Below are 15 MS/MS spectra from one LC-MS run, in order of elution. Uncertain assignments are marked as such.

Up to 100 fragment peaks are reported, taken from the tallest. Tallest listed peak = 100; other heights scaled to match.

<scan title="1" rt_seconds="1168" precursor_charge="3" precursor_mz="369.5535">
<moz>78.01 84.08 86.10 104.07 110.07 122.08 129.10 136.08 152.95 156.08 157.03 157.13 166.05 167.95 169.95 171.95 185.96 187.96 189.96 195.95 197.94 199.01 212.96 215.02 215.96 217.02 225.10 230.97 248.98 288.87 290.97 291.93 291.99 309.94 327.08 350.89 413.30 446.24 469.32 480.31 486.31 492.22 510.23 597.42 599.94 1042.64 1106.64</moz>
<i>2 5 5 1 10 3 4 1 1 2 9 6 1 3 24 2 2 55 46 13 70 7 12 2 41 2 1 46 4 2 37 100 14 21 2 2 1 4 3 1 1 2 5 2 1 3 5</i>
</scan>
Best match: AIRKKTRSM[Oxidation] [moderate]
Matched peaks: a2 = 157.13 | y4 = 510.23 | immonium L/I = 86.10 | prec = 1106.64 | immonium K-NH3 = 84.08 | y4-CH4SO = 446.24 | b4 = 469.32 | b5 = 597.42 | y4-H2O = 492.22 | y1 = 166.05

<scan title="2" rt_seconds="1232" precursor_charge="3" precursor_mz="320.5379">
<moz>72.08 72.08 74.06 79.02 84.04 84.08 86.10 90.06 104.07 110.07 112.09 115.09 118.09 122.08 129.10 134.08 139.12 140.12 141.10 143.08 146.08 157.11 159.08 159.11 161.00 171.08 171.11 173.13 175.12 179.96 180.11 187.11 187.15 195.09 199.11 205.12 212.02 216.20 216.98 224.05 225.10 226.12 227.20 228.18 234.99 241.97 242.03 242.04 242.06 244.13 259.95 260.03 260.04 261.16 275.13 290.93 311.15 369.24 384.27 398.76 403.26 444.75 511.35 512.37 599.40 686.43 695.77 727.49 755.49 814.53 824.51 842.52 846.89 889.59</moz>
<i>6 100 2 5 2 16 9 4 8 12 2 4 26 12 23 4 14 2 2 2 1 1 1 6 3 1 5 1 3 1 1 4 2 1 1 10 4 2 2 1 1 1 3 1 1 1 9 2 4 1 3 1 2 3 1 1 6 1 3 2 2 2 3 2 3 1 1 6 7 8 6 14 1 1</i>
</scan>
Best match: RVKKSGVSV [high]
Precursor mass error: -0.5 ppm; Bonds covered: 5 of 8; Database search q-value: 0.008
Matched peaks: immonium V = 72.08 | y1 = 118.09 | immonium K-NH3 = 84.08 | b8 = 842.52 | y2 = 205.12 | a8 = 814.53 | b7 = 755.49 | a7 = 727.49 | b8-H2O = 824.51 | y2-H2O = 187.11 | b5 = 599.40 | b3 = 384.27 | b4 = 512.37 | immonium R-NH3 = 112.09 | a2 = 228.18 | int SGV = 244.13 | b7-H2O(2+) = 369.24 | y7-H2O = 686.43 | int SGV-H2O = 226.12

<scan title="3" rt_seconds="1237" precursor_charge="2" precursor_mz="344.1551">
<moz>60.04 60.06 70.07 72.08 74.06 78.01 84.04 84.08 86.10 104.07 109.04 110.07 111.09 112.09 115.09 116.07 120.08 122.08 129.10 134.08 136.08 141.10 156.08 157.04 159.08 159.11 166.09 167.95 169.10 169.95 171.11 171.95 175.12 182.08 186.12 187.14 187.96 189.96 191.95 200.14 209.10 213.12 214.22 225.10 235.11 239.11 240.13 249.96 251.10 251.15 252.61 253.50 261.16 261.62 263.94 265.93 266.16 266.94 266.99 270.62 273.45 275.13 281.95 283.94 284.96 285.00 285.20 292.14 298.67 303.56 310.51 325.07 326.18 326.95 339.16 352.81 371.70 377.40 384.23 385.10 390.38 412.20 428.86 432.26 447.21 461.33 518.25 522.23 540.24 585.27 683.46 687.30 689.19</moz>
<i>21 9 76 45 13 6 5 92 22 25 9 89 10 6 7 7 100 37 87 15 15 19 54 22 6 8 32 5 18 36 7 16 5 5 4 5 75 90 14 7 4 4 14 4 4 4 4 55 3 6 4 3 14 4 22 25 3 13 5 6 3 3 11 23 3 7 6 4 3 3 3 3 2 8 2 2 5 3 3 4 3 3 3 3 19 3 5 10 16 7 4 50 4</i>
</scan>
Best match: no confident match

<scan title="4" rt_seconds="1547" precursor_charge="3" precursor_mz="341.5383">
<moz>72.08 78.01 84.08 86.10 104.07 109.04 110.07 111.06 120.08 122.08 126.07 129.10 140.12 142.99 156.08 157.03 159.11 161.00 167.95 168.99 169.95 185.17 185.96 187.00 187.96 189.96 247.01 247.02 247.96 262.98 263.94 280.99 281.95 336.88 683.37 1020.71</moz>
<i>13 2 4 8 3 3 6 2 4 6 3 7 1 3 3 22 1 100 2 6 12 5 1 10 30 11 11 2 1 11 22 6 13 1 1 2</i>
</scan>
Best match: not identified

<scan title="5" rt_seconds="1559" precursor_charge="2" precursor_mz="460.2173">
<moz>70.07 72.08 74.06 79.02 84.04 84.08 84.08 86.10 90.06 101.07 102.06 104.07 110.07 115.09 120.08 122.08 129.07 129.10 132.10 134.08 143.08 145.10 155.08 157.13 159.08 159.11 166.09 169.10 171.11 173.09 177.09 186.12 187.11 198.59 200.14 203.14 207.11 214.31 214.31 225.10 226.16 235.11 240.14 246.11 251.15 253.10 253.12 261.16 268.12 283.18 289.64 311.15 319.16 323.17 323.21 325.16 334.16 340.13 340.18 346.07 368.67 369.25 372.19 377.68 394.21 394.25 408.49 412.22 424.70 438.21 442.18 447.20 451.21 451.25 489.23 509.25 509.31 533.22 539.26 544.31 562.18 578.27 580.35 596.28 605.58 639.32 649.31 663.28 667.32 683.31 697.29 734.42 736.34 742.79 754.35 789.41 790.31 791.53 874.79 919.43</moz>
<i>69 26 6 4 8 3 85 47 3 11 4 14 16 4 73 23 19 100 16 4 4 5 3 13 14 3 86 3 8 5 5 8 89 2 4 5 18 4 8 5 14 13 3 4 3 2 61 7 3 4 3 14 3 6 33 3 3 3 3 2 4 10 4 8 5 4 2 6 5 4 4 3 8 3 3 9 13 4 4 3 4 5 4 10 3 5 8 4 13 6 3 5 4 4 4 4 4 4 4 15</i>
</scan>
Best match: AGKDHSASF [very high]
Precursor mass error: +0.5 ppm; Bonds covered: 8 of 8; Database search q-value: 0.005
Matched peaks: y1 = 166.09 | immonium K-NH3 = 84.08 | immonium F = 120.08 | y2 = 253.12 | b2 = 129.07 | immonium H = 110.07 | prec = 919.43 | b7 = 667.32 | y2-H2O = 235.11 | a2 = 101.07 | b6 = 596.28 | b5 = 509.25 | b8(2+) = 377.68 | prec-H2O(2+) = 451.21 | b7-H2O = 649.31 | a7 = 639.32 | b6-H2O = 578.27 | y8(2+) = 424.70 | b8 = 754.35 | b8-H2O(2+) = 368.67 | b8-H2O = 736.34 | b4 = 372.19 | y6 = 663.28 | int SAS = 246.11 | int GKDH = 438.21 | int DHS = 340.13 | b7-H2O(2+) = 325.16 | b3-NH3 = 240.14 | b7(2+) = 334.16 | b6-H2O(2+) = 289.64

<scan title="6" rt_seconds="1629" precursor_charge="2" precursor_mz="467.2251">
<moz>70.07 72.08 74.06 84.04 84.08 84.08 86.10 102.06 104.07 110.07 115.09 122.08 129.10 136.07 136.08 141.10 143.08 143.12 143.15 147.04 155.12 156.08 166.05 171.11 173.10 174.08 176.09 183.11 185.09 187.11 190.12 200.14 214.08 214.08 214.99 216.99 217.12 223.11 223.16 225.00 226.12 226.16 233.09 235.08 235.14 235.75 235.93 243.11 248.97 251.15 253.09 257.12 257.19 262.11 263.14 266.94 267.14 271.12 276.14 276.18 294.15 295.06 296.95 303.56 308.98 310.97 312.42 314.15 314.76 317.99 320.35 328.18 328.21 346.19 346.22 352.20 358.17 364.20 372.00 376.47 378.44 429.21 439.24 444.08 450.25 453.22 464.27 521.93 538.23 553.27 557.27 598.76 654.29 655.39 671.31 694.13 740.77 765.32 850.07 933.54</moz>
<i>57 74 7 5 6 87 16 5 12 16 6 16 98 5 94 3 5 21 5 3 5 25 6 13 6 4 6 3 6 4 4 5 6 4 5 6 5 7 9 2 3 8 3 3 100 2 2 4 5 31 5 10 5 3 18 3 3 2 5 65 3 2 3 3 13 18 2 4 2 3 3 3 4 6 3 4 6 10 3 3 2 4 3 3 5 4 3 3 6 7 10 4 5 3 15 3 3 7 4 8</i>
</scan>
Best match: YVNGAATTH [high]
Precursor mass error: +0.5 ppm; Bonds covered: 6 of 8; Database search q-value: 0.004
Matched peaks: a2 = 235.14 | immonium Y = 136.08 | immonium V = 72.08 | y1 = 156.08 | b2 = 263.14 | immonium H = 110.07 | y7 = 671.31 | y2 = 257.12 | y6 = 557.27 | immonium T = 74.06 | y3 = 358.17 | y7-NH3 = 654.29 | int NGA = 243.11 | y4 = 429.21 | int NGAA = 314.15

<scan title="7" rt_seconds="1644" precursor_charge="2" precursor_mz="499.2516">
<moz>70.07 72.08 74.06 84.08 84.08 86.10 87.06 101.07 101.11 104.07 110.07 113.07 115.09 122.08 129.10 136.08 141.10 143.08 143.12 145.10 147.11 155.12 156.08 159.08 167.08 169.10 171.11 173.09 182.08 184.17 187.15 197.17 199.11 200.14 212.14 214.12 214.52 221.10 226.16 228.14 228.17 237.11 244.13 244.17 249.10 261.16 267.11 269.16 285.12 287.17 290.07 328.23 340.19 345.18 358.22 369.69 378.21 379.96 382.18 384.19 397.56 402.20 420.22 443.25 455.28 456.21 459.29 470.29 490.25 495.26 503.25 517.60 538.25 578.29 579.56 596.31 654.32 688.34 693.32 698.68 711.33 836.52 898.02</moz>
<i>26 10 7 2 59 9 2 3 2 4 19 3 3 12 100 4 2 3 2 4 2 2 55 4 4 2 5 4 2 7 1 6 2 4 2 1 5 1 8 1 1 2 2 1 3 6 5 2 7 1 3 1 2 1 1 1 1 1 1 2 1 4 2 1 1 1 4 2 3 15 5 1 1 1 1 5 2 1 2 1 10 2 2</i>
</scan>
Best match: GTKDTPLEH [very high]
Precursor mass error: +1.0 ppm; Bonds covered: 6 of 8; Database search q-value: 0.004
Matched peaks: immonium K-NH3 = 84.08 | y1 = 156.08 | immonium P = 70.07 | immonium H = 110.07 | y4 = 495.26 | y6 = 711.33 | immonium L/I = 86.10 | y2 = 285.12 | immonium T = 74.06 | y2-H2O = 267.11 | y5 = 596.31 | b5 = 503.25 | b2 = 159.08 | b4 = 402.20 | prec-H2O(2+) = 490.25 | b3-H2O = 269.16 | immonium K = 101.11 | y6-H2O = 693.32 | b4-H2O = 384.19 | y7(2+) = 420.22 | int PLE = 340.19 | int TKD = 345.18 | y5-H2O = 578.29 | b3 = 287.17

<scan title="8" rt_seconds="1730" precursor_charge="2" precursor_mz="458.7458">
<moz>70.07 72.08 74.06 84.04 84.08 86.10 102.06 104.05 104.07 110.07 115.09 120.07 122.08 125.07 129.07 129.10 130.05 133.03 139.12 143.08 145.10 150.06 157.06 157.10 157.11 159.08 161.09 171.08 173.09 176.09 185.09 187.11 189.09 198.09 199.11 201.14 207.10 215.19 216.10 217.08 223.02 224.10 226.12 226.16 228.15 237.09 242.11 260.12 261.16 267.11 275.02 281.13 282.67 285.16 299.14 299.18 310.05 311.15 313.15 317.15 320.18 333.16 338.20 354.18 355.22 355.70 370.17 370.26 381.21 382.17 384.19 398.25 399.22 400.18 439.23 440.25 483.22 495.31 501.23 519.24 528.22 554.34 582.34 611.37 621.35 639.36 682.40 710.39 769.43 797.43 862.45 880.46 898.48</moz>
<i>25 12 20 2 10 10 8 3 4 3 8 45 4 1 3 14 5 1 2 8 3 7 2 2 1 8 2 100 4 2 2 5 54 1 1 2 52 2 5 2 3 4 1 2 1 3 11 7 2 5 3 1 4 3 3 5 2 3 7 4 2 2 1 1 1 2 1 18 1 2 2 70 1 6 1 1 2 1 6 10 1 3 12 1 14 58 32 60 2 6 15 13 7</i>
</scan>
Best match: RAAVPSGAST [very high]
Precursor mass error: -0.4 ppm; Bonds covered: 8 of 9; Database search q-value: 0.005
Matched peaks: b4 = 398.25 | b8 = 710.39 | b7 = 639.36 | y2-H2O = 189.09 | y2 = 207.10 | y1 = 120.07 | a8 = 682.40 | immonium P = 70.07 | immonium T = 74.06 | a4 = 370.26 | b7-H2O = 621.35 | immonium V = 72.08 | b6 = 582.34 | int PSG = 242.11 | y6 = 519.24 | int AA = 143.08 | int AA-CO = 115.09 | int AS = 159.08 | y1-H2O = 102.06 | y3-H2O = 260.12 | int PSGA = 313.15 | y6-H2O = 501.23 | int PSGAS = 400.18 | b9 = 797.43 | int SGA = 216.10 | b3 = 299.18 | b6-H2O(2+) = 282.67 | int PSG-H2O = 224.10 | y4-H2O = 317.15 | a6 = 554.34 | int GA = 129.07 | int PS = 185.09 | b8(2+) = 355.70 | a9 = 769.43 | int PS-CO = 157.10 | b7(2+) = 320.18 | int SGA-H2O = 198.09 | b9(2+) = 399.22 | a7 = 611.37 | b5 = 495.31 | b2 = 228.15

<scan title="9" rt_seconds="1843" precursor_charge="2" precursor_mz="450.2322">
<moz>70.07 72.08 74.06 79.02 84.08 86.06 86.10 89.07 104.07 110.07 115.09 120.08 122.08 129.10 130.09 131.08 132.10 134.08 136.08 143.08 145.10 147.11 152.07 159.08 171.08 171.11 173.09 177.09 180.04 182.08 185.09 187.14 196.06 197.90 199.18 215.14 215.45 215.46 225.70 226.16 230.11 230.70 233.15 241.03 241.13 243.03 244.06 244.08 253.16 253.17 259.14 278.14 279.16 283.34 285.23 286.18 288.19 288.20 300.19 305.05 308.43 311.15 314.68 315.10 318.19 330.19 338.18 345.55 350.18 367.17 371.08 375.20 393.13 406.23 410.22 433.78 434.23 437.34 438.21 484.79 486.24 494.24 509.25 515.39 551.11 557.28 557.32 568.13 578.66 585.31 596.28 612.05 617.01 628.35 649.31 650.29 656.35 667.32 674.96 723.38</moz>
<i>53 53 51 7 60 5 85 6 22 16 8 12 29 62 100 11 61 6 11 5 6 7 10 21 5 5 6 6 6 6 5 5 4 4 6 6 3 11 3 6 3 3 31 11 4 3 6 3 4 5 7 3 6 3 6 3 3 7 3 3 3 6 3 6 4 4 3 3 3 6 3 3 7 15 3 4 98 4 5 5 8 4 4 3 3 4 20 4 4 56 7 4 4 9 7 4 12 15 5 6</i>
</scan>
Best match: SAAHTQATL [high]
Precursor mass error: -1.1 ppm; Bonds covered: 6 of 8; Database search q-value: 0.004
Matched peaks: immonium L/I = 86.10 | y1 = 132.10 | immonium T = 74.06 | y2 = 233.15 | b2 = 159.08 | immonium H = 110.07 | b7 = 667.32 | a2 = 131.08 | b7-H2O = 649.31 | b6 = 596.28 | y7-H2O = 723.38 | y2-H2O = 215.14 | b4 = 367.17 | int AHTQ = 438.21 | b7-NH3 = 650.29 | b3 = 230.11 | y3-H2O = 286.18

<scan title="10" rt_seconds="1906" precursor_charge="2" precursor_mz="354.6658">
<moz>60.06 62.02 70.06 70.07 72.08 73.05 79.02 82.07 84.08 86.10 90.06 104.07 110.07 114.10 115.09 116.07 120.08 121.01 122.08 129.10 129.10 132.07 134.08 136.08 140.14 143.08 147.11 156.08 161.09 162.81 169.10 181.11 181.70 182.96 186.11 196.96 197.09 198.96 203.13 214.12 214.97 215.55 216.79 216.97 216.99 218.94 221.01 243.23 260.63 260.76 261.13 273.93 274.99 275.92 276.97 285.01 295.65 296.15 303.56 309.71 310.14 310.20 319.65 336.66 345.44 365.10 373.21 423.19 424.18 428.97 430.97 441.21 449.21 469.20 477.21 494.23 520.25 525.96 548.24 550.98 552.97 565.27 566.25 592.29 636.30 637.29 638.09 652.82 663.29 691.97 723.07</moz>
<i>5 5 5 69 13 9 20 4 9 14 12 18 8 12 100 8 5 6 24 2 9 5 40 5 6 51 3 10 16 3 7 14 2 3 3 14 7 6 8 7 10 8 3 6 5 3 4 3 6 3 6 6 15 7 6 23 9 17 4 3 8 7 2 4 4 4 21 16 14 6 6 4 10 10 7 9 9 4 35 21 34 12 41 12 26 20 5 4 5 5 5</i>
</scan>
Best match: not identified

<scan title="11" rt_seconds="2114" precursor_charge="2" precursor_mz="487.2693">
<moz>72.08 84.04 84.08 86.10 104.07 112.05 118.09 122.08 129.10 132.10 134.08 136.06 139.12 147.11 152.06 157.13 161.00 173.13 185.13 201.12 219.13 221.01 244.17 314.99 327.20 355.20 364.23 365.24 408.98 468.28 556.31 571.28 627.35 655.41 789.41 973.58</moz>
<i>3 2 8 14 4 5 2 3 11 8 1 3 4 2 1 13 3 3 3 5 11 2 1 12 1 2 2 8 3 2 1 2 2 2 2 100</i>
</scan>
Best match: AIKQDAQSL [high]
Precursor mass error: +0.0 ppm; Bonds covered: 5 of 8; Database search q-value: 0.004
Matched peaks: immonium L/I = 86.10 | a2 = 157.13 | y2 = 219.13 | y1 = 132.10 | immonium K-NH3 = 84.08 | y2-H2O = 201.12 | b2 = 185.13 | immonium Q-NH3 = 84.04 | y7 = 789.41 | b6 = 627.35 | b5 = 556.31

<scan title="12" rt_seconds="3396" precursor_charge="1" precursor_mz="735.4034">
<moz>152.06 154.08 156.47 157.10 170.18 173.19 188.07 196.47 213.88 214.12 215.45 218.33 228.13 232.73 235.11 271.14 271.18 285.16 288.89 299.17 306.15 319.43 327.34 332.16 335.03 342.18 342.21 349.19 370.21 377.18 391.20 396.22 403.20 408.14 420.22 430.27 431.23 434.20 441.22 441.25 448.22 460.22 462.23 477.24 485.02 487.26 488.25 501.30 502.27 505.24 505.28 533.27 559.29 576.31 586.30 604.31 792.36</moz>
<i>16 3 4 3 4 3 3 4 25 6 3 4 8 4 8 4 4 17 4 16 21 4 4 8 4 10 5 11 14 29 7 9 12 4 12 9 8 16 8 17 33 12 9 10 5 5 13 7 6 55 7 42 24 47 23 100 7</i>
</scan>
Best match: YAAAAGVL [high]
Precursor mass error: -0.2 ppm; Bonds covered: 6 of 7; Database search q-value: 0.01
Matched peaks: b7 = 604.31 | b6 = 505.24 | a7 = 576.31 | b5 = 448.22 | b4 = 377.18 | b7-H2O = 586.30 | b3 = 306.15 | int AAAA = 285.16 | int AAGV = 299.17 | a5 = 420.22 | a4 = 349.19 | a6 = 477.24 | y5 = 430.27 | int AGV = 228.13 | b2 = 235.11 | y6 = 501.30 | int AAA = 214.12 | int AAAG = 271.14

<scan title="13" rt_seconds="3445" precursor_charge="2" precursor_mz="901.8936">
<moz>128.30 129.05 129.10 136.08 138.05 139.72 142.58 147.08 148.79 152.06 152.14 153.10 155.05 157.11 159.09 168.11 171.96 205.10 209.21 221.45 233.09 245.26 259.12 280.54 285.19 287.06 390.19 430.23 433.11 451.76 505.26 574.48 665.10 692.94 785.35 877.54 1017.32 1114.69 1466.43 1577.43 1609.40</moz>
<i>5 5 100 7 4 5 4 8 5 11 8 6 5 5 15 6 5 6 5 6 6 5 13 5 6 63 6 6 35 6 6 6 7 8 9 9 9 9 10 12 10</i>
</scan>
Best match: no reliable match

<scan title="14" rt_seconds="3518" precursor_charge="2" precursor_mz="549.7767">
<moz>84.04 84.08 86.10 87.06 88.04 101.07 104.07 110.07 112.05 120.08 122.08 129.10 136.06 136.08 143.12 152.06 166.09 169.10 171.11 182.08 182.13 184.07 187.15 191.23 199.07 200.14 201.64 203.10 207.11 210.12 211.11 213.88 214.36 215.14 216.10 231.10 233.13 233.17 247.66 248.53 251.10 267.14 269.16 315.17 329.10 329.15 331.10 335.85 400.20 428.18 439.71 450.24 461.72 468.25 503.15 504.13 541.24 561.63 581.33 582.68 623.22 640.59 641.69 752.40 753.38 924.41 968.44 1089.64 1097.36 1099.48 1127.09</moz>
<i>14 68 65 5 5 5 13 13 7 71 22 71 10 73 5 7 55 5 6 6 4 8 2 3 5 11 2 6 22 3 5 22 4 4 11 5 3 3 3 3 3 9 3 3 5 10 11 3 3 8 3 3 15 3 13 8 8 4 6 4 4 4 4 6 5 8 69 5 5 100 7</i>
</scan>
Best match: no reliable match

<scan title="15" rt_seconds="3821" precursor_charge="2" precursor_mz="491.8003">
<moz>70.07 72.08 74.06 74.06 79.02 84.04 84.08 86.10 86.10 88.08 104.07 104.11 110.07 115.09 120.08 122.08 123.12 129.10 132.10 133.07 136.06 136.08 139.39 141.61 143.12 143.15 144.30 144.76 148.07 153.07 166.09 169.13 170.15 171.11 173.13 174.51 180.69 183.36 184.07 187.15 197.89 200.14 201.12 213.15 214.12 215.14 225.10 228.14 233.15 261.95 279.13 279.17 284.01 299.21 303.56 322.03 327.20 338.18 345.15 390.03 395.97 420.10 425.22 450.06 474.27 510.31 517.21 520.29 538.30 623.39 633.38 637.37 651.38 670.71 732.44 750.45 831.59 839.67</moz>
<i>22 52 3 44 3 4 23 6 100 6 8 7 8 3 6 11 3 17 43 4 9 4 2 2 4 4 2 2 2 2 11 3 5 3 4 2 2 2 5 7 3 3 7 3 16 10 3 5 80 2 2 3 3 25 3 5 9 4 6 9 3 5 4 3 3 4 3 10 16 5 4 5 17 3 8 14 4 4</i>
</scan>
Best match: LSHSLLVTL [very high]
Precursor mass error: +0.2 ppm; Bonds covered: 7 of 8; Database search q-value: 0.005
Matched peaks: immonium L/I = 86.10 | y2 = 233.15 | immonium V = 72.08 | immonium T = 74.06 | y1 = 132.10 | b6 = 651.38 | b5 = 538.30 | b7 = 750.45 | b5-H2O = 520.29 | y2-H2O = 215.14 | b7-H2O = 732.44 | immonium H = 110.07 | b2 = 201.12 | a6 = 623.39 | b4 = 425.22 | a5 = 510.31 | a2 = 173.13 | b6-H2O = 633.38 | b3 = 338.18 | int SH = 225.10

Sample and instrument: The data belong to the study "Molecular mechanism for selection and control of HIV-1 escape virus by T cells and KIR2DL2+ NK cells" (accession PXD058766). The study's record names Homo sapiens and Human immunodeficiency virus 1. The study examines how HLA-C*12:02-restricted CD8+ T cells select an HIV-1 Pol escape mutant (PolV472A) and how KIR2DL2+ NK cells recognise cells infected with it. HLA class I immunopeptidomes were profiled from CD4.221-C*12:02 cells infected with wild-type NL4-3 or the PolV472A mutant virus, each sample split into odd and even HPLC fraction pools. The peptides were analyzed without enzymatic digestion. Instrument: Q Exactive HF.